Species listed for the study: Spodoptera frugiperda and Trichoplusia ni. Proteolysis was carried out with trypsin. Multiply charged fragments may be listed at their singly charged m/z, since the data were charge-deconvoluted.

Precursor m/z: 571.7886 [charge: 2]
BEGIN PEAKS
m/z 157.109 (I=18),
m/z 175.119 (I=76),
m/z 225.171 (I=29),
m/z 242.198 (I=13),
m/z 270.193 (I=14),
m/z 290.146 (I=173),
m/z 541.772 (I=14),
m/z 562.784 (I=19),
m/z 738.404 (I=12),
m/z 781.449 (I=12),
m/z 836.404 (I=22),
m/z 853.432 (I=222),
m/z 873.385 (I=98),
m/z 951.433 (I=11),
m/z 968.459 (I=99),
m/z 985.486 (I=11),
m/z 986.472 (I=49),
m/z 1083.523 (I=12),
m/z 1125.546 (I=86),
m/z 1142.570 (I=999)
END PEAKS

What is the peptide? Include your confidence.
RIPFSHDDR
Chance of being right: 99%
Next best: none in contention

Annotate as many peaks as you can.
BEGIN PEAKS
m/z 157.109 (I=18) y1-H2O,
m/z 175.119 (I=76) y1,
m/z 225.171 (I=29) unassigned,
m/z 242.198 (I=13) a2,
m/z 270.193 (I=14) b2,
m/z 290.146 (I=173) y2,
m/z 541.772 (I=14) unassigned,
m/z 562.784 (I=19) p-H2O++,
m/z 738.404 (I=12) b6,
m/z 781.449 (I=12) unassigned,
m/z 836.404 (I=22) b7-NH3,
m/z 853.432 (I=222) b7,
m/z 873.385 (I=98) y7,
m/z 951.433 (I=11) b8-NH3,
m/z 968.459 (I=99) b8,
m/z 985.486 (I=11) unassigned,
m/z 986.472 (I=49) y8,
m/z 1083.523 (I=12) unassigned,
m/z 1125.546 (I=86) unassigned,
m/z 1142.570 (I=999) p
END PEAKS

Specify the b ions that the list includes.
b2, b6, b7 and b8.

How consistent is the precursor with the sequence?
From the calculated m/z, 571.7887, an error of -0.2 ppm follows.

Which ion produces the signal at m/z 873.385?
Assignment for m/z 873.385: y7, i.e. the last 7 residues (PFSHDDR), charge 1+.

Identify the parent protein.
arginine kinase (LOC118269617, A0A9R0DWE2, Spodoptera frugiperda), residues 297 to 305 (shared; other genes: 2).